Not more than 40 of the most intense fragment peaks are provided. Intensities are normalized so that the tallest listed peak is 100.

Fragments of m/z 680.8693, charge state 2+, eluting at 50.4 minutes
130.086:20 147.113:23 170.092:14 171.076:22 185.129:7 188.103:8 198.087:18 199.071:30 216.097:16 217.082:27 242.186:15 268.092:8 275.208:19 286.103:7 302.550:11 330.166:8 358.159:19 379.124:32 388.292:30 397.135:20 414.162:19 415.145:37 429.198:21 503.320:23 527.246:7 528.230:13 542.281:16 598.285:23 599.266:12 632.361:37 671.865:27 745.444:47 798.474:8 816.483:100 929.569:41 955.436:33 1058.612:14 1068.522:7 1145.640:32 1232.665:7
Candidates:
  QSSELAIEDLKK (0.99)
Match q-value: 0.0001; From protein: Carbonic anhydrase (KK1_025603, A0A151SCH4); Protein positions: 4-15; Species: Cajanus cajan
Marked peaks: 147.113 = y1; 275.208 = y2; 388.292 = y3; 503.320 = y4; 632.361 = y5; 745.444 = y6; 816.483 = y7; 929.569 = y8; 1058.612 = y9; 1145.640 = y10; 1232.665 = y11; 216.097 = b2; 130.086 = y1-NH3; 798.474 = y7-H2O; 198.087 = b2-H2O; 199.071 = b2-NH3; 286.103 = b3-NH3; 414.162 = b4-H2O; 415.145 = b4-NH3; 527.246 = b5-H2O; 528.230 = b5-NH3; 598.285 = b6-H2O; 599.266 = b6-NH3; 955.436 = b9-H2O; 1068.522 = b10-H2O; 188.103 = a2; 671.865 = p-H2O 2+; 185.129 = internal LA; 217.082 = internal SE; 242.186 = internal LK; 330.166 = internal SEL; 358.159 = internal IED; 429.198 = internal AIED

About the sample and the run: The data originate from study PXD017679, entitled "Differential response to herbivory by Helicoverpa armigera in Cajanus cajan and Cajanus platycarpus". The sample material stems from Cajanus cajan. Experimental condition: material: leaf. Protein cleavage by trypsin. Instrument for these spectra: Q Exactive HF.